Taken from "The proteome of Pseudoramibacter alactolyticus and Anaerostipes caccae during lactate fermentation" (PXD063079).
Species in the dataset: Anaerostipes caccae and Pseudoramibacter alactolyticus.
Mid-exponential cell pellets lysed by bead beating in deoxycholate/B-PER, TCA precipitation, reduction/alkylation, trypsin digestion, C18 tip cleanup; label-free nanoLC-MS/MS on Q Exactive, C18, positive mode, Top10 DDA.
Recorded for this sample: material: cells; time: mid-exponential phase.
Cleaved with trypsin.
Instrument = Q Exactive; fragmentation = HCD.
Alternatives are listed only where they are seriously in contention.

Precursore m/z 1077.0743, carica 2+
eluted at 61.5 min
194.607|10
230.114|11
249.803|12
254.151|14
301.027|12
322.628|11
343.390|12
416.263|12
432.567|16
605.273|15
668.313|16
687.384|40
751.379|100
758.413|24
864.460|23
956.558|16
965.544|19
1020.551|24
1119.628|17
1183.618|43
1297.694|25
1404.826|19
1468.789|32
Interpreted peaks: 751.379 y7; 864.460 y8 +I; 1020.551 y10 +GV; 1183.618 y11 +Y; 1468.789 y14 +TAI; 687.384 y7-CH4SO; 956.558 y10-CH4SO; 605.273 PAFM(+15.99)AA internal
Candidate peptides:
1. EGINVTATAIYGVIPAFM(+15.99)AAK [highly likely]
Modifications: oxidation on M18 | Formula: C98H157N23O29S | Calculated monoisotopic mass: 2152.1238 Da | Share of listed intensity explained: 56% | Backbone bonds with an ion: 5 of 20 | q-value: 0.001 | Protein's organism: Anaerostipes caccae | Observed mass: 2152.134 Da | Order taken from the database: E1-A7, T8-I10, G12-V13, P15-K21